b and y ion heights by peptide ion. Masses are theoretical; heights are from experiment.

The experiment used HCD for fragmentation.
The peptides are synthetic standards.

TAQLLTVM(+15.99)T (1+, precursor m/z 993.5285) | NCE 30
173.092	110	b(2)
267.101	639	y(2)
301.151	999	b(3)
366.169	210	y(3)
414.235	909	b(4)
467.217	130	y(4)
527.319	310	b(5)
580.301	110	y(5)
628.366	200	b(6)
693.385	40	y(6)
727.435	70	b(7)
874.470	30	b(8)

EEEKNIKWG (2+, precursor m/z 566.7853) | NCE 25
259.092	140	b(2)
262.119	999	y(2)
388.135	80	b(3)
390.214	200	y(3)
437.743	150	y(7)^2
502.264	110	y(8)^2
516.230	70	b(4)
529.269	569	b(8)^2
617.341	110	y(5)
630.273	90	b(5)
743.357	470	b(6)
871.452	619	b(7)
874.478	240	y(7)

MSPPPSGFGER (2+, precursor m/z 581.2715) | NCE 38
175.119	80	y(1)
219.080	30	b(2)
361.183	30	y(3)
375.182	290	y(7)^2
423.709	999	y(8)^2
472.235	170	y(9)^2
565.273	70	y(5)
652.305	180	y(6)
749.358	739	y(7)
846.410	480	y(8)
943.463	120	y(9)
1030.495	20	y(10)

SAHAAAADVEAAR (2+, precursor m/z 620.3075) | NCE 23
175.119	20	y(1)
296.135	410	b(3)
317.193	40	y(3)
367.172	360	b(4)
438.210	230	b(5)
446.236	20	y(4)
509.247	150	b(6)
541.273	999	y(11)^2
545.304	80	y(5)
576.791	40	y(12)^2
580.284	60	b(7)
660.331	70	y(6)
695.311	30	b(8)
731.368	120	y(7)
802.405	170	y(8)
873.442	230	y(9)
923.422	10	b(10)
944.480	200	y(10)

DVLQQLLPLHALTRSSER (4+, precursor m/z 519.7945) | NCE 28
175.119	30	y(1)
215.103	300	b(2)
328.187	70	b(3)
352.856	40	y(9)^3
422.902	390	y(11)^3
424.733	10	y(7)^2
456.245	30	b(4)
460.251	60	y(8)^2
460.597	180	y(12)^3
498.291	50	y(13)^3
528.781	130	y(9)^2
540.978	90	y(14)^3
583.664	50	y(15)^3
584.304	40	b(5)
585.323	70	y(10)^2
621.358	120	y(16)^3
633.849	999	y(11)^2
690.391	270	y(12)^2
697.388	50	b(6)
746.933	250	y(13)^2
810.963	350	y(14)^2

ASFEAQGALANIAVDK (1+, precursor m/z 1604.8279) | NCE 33
262.140	310	y(2)
361.208	300	y(3)
432.245	719	y(4)
435.187	450	b(4)
506.225	370	b(5)
545.329	300	y(5)
634.283	380	b(6)
659.372	999	y(6)
691.305	549	b(7)
730.409	959	y(7)
762.342	949	b(8)
843.493	539	y(8)
875.426	519	b(9)
946.463	410	b(10)
971.552	549	y(10)
1060.506	250	b(11)
1173.590	280	b(12)

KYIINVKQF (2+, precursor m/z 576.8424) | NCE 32
166.086	999	y(1)
292.166	294	b(2)
294.145	382	y(2)
405.250	323	b(3)
422.240	558	y(3)
494.303	206	b(8)^2
518.334	323	b(4)
521.308	147	y(4)
632.377	147	b(5)
635.351	382	y(5)
731.445	587	b(6)
748.435	382	y(6)
859.540	529	b(7)
861.519	352	y(7)
1024.583	235	y(8)

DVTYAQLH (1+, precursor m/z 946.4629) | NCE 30
156.077	999	y(1)
215.103	150	b(2)
269.161	889	y(2)
316.150	579	b(3)
397.219	280	y(3)
468.257	440	y(4)
479.214	320	b(4)
550.251	789	b(5)
631.320	190	y(5)
678.309	290	b(6)
732.367	170	y(6)
791.393	190	b(7)

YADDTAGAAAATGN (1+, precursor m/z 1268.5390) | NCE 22
291.130	20	y(3)
362.167	30	y(4)
433.204	40	y(5)
465.162	20	b(4)
504.241	180	y(6)
566.209	30	b(5)
575.278	100	y(7)
632.300	420	y(8)
637.246	80	b(6)
694.268	60	b(7)
703.337	180	y(9)
765.305	480	b(8)
804.385	80	y(10)
836.342	819	b(9)
907.379	999	b(10)
919.412	50	y(11)
978.416	939	b(11)
1034.438	70	y(12)
1079.464	599	b(12)
1136.485	250	b(13)

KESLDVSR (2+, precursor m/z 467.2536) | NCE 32
175.119	80	y(1)
258.145	60	b(2)
262.151	30	y(2)
345.177	20	b(3)
361.219	260	y(3)
476.246	140	y(4)
573.288	30	b(5)
589.330	120	y(5)
676.362	999	y(6)
805.405	939	y(7)